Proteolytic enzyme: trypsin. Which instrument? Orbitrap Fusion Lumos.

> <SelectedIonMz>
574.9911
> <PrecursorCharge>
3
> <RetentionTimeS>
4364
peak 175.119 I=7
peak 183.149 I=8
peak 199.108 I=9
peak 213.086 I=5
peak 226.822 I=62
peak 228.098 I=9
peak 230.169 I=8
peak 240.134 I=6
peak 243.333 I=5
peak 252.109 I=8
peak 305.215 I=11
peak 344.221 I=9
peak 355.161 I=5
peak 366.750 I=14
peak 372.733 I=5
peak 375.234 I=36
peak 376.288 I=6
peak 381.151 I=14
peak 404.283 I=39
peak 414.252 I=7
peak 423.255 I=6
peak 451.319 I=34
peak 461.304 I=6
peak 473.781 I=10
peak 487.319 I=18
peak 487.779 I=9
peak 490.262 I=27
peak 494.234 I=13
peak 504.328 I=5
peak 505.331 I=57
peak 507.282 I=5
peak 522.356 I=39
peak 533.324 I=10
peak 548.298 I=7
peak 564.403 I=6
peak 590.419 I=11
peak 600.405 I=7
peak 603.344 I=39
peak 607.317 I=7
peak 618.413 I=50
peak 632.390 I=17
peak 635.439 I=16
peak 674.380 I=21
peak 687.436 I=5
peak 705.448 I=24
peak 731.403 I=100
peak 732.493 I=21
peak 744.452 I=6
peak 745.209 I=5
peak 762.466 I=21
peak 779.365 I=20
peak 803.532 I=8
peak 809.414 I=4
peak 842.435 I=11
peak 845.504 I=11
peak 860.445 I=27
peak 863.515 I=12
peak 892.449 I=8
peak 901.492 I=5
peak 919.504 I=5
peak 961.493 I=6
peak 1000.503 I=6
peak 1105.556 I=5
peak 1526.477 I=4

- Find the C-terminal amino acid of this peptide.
  Arginine (R).

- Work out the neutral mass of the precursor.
  Mass (neutral) 1721.951 Da, computed as (m/z − 1.00728) × 3.

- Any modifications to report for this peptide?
  Yes, the peptide is modified: a TMTpro tag on the N-terminus.

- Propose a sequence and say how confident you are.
  [+304.2071]-VTLSGTEGALDSLR
Certainty: confident, 99%
Alternative assignments: none

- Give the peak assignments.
  175.119 [y1], 305.215 [whole tag], 375.234 [y3], 376.288 [a1], 404.283 [b1], 487.319 [b2-H2O], 490.262 [y4], 505.331 [b2], 590.419 [a3], 600.405 [b3-H2O], 603.344 [y5], 618.413 [b3], 674.380 [y6], 687.436 [b4-H2O], 705.448 [b4], 731.403 [y7], 744.452 [b5-H2O], 762.466 [b5], 842.435 [y8-H2O], 845.504 [b6-H2O], 860.445 [y8], 863.515 [b6], 961.493 [y9], 1000.503 [y10-H2O], 1105.556 [y11]
Likely co-fragmented peptide: [+304.2071]-DLVESAPAALK[+304.2071]/3 at m/z 574.68, with 451.319 [y1], 533.324 [b2], 564.403 [y2], 632.390 [b3], 635.439 [y3], 803.532 [y5], 919.504 [b6]